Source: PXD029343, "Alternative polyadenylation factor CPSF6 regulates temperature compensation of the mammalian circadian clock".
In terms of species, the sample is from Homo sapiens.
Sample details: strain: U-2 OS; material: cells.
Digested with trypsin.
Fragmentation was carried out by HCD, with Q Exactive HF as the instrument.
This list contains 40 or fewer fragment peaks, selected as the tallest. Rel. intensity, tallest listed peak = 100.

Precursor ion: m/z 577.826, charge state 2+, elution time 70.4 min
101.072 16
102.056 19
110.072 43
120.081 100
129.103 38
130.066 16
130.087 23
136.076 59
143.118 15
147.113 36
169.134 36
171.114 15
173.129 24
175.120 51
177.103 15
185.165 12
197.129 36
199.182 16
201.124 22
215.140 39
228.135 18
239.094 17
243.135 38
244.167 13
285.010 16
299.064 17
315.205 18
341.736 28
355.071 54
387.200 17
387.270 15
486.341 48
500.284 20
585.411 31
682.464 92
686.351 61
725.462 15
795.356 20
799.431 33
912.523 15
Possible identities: {"ELLLGEIPDR": "secure"}
Calculated mass: 1153.6343 Da
Explained intensity: 24%
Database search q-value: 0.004
From protein: 26S proteasome non-ATPase regulatory subunit 3 (PSMD3, O43242)
Protein positions: 336-345
Taxon: Homo sapiens
Peptide ends: one end was not made by the enzyme
Order not shown by the fragments: E1-L2, G5-E6, P8-D9
Peak labels: a1 (102.056); y1 (175.120); a2 (215.140); b2 (243.135); y3 (387.200); y4 (500.284); y6 (686.351); y7 (799.431); y8 (912.523)